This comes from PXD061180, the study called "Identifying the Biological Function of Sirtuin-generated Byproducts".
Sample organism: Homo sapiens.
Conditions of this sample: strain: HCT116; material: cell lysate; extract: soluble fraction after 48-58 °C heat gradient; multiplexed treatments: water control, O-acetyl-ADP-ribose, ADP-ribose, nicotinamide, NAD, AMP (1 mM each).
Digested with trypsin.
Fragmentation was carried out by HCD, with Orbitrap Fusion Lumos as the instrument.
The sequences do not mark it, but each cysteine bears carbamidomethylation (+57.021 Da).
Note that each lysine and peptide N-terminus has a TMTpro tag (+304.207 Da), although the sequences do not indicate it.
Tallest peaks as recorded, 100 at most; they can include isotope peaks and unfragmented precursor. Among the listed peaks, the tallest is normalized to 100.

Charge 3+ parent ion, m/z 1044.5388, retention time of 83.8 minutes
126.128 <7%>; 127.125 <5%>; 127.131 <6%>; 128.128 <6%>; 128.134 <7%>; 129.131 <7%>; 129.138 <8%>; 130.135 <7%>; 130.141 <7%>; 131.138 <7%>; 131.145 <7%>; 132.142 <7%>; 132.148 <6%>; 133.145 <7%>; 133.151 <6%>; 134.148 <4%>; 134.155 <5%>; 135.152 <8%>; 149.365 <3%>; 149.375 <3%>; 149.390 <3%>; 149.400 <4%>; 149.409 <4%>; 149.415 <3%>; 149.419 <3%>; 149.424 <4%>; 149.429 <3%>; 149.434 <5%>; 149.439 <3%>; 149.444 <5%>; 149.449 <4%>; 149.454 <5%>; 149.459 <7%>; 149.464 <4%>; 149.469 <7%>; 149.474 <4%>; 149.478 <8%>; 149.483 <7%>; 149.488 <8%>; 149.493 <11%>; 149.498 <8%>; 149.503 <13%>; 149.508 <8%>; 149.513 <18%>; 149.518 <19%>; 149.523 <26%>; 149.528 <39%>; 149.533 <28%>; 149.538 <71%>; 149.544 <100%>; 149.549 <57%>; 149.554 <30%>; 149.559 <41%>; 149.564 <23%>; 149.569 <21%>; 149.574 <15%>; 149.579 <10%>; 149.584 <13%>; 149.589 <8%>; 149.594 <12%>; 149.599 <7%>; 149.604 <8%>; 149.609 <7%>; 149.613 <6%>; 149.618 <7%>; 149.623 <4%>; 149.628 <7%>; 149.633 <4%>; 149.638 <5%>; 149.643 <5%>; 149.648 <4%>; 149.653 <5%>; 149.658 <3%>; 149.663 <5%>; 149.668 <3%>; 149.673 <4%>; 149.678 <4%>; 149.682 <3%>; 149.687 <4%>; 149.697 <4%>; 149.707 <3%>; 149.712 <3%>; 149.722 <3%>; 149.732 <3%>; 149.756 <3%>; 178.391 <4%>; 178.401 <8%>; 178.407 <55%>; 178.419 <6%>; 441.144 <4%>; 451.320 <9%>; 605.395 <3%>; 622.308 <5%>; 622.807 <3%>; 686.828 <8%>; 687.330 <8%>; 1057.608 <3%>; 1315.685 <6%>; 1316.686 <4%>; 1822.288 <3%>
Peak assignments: tag reporter at 126.128, tag reporter at 127.125, tag reporter at 127.131, tag reporter at 128.128, tag reporter at 128.134, tag reporter at 129.131, tag reporter at 129.138, tag reporter at 130.135, tag reporter at 130.141, tag reporter at 131.138, tag reporter at 131.145, tag reporter at 132.142, tag reporter at 132.148, tag reporter at 133.145, tag reporter at 133.151, tag reporter at 134.148, tag reporter at 134.155, tag reporter at 135.152, y1 at 451.320, b8(2+) at 622.308, b8(2+) isotope at 622.807, b9(2+) at 686.828, b9(2+) isotope at 687.330, y8 at 1315.685, y8 isotope at 1316.686
Rank 1: HACVEVQDEIAFIPNDVYFEK (90%)
Theoretical neutral mass: 3130.5931 Da
Precursor mass error: +0.5 ppm
Matched intensity: 16%
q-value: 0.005
Neutral mass: 3130.595 Da